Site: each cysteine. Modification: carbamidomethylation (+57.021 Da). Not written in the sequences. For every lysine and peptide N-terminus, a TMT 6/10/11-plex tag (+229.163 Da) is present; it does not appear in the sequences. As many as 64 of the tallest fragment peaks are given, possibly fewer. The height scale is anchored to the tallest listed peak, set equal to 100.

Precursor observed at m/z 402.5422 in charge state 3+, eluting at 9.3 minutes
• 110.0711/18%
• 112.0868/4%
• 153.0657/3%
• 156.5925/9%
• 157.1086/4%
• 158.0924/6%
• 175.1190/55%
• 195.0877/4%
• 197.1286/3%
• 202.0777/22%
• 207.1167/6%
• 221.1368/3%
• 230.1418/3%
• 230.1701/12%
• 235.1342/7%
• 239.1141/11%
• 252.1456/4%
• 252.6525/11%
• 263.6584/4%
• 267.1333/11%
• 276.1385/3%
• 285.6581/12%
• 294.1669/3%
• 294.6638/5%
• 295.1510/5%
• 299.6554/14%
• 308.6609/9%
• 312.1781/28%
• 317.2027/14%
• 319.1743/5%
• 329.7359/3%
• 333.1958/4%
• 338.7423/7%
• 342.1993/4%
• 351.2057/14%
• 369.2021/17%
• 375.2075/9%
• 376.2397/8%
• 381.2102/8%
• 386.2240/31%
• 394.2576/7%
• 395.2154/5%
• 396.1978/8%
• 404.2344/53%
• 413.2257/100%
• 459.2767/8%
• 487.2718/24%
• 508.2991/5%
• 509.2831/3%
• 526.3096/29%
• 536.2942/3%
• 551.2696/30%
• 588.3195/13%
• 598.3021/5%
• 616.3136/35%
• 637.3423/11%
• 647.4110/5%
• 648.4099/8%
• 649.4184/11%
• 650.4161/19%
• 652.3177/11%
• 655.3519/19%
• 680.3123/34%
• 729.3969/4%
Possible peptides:
1. SSM[Oxidation]ELTHR [very high]
Calculated mass: 1204.6073 Da
Mass error: -2.1 ppm
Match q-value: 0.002
Measured neutral mass: 1204.605 Da
Fragment assignments:
  413.2257 y3
  175.1190 y1
  404.2344 b2
  616.3136 b4-64
  680.3123 b4
  386.2240 b2-18
  551.2696 b3
  526.3096 y4
  312.1781 y2
  487.2718 b3-64
  655.3519 y5
  110.0711 imm H
  317.2027 b1
  230.1701 cleaved tag
  239.1141 internal TH
  652.3177 a4
  637.3423 y5-18
  156.5925 y2^2+
  396.1978 y3-17
  376.2397 a2
  381.2102 precursor-64^3+
  207.1167 y3^2+
  158.0924 y1-17
  295.1510 y2-17
  395.2154 y3-18
  508.2991 y4-18
  319.1743 y5-18^2+
  263.6584 y4^2+
  729.3969 b5-64
  112.0868 imm R-17
  157.1086 y1-18
  294.1669 y2-18
  509.2831 y4-17

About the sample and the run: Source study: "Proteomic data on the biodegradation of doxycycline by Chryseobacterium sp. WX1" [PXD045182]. The sample originates from Chryseobacterium sp. P567. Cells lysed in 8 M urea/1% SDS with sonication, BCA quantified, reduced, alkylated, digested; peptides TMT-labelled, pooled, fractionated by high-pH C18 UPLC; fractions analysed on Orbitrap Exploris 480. Sample details: strain: WX1; material: cells; time: 24 h; medium: doxycycline degradation medium. Digestion: trypsin. Which instrument and fragmentation? Orbitrap Exploris 480 and HCD.